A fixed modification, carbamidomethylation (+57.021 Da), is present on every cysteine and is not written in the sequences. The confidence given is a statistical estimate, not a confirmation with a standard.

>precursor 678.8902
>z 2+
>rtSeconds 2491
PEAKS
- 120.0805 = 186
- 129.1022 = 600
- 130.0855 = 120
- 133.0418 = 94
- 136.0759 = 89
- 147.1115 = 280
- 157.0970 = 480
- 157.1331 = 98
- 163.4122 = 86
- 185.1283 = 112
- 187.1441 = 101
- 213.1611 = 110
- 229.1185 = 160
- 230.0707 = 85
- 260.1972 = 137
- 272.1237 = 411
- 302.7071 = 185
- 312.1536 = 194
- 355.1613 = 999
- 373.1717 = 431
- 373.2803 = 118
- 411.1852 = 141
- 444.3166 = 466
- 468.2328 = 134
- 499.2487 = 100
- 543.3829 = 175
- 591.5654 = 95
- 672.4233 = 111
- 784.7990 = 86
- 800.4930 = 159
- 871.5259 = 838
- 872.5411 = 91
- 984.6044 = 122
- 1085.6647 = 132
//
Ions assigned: a1+ (129.1022), y1-NH3+ (130.0855), y1+ (147.1115), b1+ (157.0970), internal LA-CO (157.1331), internal LA (185.1283), internal EV (229.1185), y2+ (260.1972), b2+ (272.1237), b3-H2O+ (355.1613), b3+ (373.1717), y3+ (373.2803), y4+ (444.3166), y5+ (543.3829), y6+ (672.4233), y7+ (800.4930), y8+ (871.5259), y9+ (984.6044), y10+ (1085.6647)
Proposed peptides:
* [Carbamyl]-LDTLAQEVALLK	strong
Theoretical neutral mass: 1355.7660 Da | Error: -0.1 ppm | Intensity explained: 77% | Bond coverage: 11 of 11 | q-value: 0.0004 | Order taken from the database: none

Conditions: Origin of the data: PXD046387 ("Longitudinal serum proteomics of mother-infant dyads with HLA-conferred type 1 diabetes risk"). The sample material stems from Homo sapiens. Experimental condition: material: serum; clinical group: HLA-conferred type 1 diabetes risk. Proteolysis was carried out with trypsin. Instrument = Q Exactive HF; fragmentation = HCD.